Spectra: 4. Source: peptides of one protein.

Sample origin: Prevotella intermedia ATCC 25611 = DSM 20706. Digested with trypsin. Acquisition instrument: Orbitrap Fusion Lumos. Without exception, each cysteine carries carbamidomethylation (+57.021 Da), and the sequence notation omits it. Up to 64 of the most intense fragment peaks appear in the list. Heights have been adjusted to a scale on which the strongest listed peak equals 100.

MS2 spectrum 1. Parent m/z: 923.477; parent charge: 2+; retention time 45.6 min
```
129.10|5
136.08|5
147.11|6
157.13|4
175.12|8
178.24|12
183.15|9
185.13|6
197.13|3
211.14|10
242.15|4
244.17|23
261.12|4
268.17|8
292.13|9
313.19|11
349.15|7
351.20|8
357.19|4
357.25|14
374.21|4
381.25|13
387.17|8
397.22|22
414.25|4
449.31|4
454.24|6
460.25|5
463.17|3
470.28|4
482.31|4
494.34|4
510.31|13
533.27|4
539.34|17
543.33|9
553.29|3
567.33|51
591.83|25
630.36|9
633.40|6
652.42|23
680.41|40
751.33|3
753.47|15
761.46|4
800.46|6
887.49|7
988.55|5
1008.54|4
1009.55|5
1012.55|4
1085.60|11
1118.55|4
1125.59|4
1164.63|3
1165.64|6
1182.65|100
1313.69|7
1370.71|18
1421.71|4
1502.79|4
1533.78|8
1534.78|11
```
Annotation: 175.12 is y1+ +R; 460.25 is y4+ +GID; 630.36 is y6+ +GI; 800.46 is y8+ +GI; 887.49 is y9+ +S; 988.55 is y10+ +T; 1085.60 is y11+ +P; 1182.65 is y12+ +P; 591.83 is y12++; 1313.69 is y13+ +M; 1370.71 is y14+ +G; 1533.78 is y15+ +Y; 185.13 is b2+ +AL; 313.19 is b3+ +Q; 533.27 is b5+ +YG; 1164.63 is y12-H2O+; 157.13 is a2+; 349.15 is int QYG; 553.29 is int PPTSGI; 136.08 is immonium Y; 1534.78 is y15+ 13C
Shortlist:
#1 ALQYGMPPTSGIGIGIDR (confidence 99%)

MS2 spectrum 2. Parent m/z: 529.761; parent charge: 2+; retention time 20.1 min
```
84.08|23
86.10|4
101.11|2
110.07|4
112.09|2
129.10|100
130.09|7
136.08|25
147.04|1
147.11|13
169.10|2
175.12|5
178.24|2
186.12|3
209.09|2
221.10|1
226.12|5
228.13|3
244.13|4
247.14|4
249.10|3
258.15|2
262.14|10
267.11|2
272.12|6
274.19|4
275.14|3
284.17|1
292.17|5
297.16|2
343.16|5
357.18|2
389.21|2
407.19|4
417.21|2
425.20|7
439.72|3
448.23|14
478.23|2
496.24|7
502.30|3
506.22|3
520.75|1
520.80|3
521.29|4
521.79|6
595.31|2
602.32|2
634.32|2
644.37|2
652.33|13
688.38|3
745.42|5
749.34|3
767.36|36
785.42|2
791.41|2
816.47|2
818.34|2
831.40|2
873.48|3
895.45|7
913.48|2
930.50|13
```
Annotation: 147.11 is y1+ +K; 262.14 is y2+ +D; 425.20 is y3+ +Y; 496.24 is y4+ +A; 595.31 is y5+ +V; 652.33 is y6+ +G; 767.36 is y7+ +D; 895.45 is y8+ +K; 448.23 is y8++; 292.17 is b2+ +YK; 407.19 is b3+ +D; 634.32 is b6+ +GVA; 129.10 is y1-H2O+; 130.09 is y1-NH3+; 244.13 is y2-H2O+; 478.23 is y4-H2O+; 749.34 is y7-H2O+; 439.72 is y8-NH3++; 275.14 is b2-NH3+; 520.75 is precursor-H2O++; 228.13 is int GVA; 272.12 is int DGV; 343.16 is int DGVA; 84.08 is immonium K-NH3; 101.11 is immonium K; 136.08 is immonium Y
Shortlist:
#1 YKDGVAYDK (confidence 99%)
Looks chimeric with: KGQTLQEVR (2+), giving 175.12 is y1+; 186.12 is b2+; 274.19 is y2+; 644.37 is y5+; 745.42 is y6+; 785.42 is b7+; 873.48 is y7+; 930.50 is y8+

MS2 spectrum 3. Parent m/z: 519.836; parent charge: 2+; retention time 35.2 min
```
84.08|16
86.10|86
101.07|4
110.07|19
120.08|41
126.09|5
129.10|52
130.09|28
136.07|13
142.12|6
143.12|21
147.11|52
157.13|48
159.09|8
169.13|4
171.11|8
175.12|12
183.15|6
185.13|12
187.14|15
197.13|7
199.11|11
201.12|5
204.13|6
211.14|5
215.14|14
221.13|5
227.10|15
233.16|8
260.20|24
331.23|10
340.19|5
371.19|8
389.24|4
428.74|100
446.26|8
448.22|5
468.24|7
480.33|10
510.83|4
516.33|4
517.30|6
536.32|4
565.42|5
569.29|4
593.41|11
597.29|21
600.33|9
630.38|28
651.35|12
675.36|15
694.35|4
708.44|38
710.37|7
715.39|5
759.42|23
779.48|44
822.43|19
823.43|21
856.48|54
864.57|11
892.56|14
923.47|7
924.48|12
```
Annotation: 147.11 is y1+ +K; 260.20 is y2+ +I; 331.23 is y3+ +A; 446.26 is y4+ +D; 480.33 is b4+; 593.41 is b5+ +L; 708.44 is b6+ +D; 779.48 is b7+ +A; 892.56 is b8+ +I; 129.10 is y1-H2O+; 130.09 is y1-NH3+; 565.42 is a5+; 864.57 is a8+; 510.83 is precursor-H2O++; 84.08 is immonium K-NH3; 86.10 is immonium L/I
Shortlist:
#1 RLPILDAIK (confidence 99%)
Looks chimeric with: AIPELQEIK (2+), giving 185.13 is b2+; 389.24 is y3+; 517.30 is y4+; 630.38 is y5+; 759.42 is y6+; 856.48 is y7+

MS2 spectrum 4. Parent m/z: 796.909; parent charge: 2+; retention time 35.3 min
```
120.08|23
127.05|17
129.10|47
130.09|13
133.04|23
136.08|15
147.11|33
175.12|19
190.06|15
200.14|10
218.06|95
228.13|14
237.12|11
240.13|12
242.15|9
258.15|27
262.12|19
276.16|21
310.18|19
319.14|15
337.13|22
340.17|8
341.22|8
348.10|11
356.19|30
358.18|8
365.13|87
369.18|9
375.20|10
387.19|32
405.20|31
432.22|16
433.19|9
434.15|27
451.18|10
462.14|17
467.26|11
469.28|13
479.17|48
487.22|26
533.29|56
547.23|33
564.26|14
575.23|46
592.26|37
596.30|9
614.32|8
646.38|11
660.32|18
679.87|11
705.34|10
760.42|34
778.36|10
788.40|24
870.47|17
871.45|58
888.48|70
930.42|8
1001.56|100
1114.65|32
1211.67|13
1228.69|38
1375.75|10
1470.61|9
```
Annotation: 147.11 is y1+ +K; 276.16 is y2+ +E; 405.20 is y3+ +E; 533.29 is y4+ +K; 646.38 is y5+ +I; 760.42 is y6+ +N; 888.48 is y7+ +Q; 1001.56 is y8+ +I; 1114.65 is y9+ +L; 1228.69 is y10+ +N; 1375.75 is y11+ +F; 218.06 is b2+ +CG; 365.13 is b3+ +F; 479.17 is b4+ +N; 592.26 is b5+ +L; 705.34 is b6+ +I; 129.10 is y1-H2O+; 130.09 is y1-NH3+; 258.15 is y2-H2O+; 387.19 is y3-H2O+; 870.47 is y7-H2O+; 871.45 is y7-NH3+; 1211.67 is y10-NH3+; 679.87 is y11-NH3++; 462.14 is b4-NH3+; 575.23 is b5-NH3+; 930.42 is b8-NH3+; 133.04 is a1+; 190.06 is a2+; 337.13 is a3+; 451.18 is a4+; 564.26 is a5+; 788.40 is precursor-NH3++; 200.14 is int NL-CO; 228.13 is int NL; 242.15 is int IQ; 262.12 is int FN; 319.14 is int GFN; 341.22 is int NLI; 356.19 is int IQN; 375.20 is int FNL; 432.22 is int GFNL; 469.28 is int NLIQ; 120.08 is immonium F
Shortlist:
#1 CGFNLIQNIKEEK (confidence 99%)

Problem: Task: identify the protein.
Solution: Lysine--tRNA ligase (lysS, A0A2D3L5L2).

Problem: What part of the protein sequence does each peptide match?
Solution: YKDGVAYDK (149-157), RLPILDAIK (324-332), ALQYGMPPTSGIGIGIDR (462-479), CGFNLIQNIKEEK (529-541).

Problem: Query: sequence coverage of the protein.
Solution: The covered part amounts to 49 of 576 residues (9%).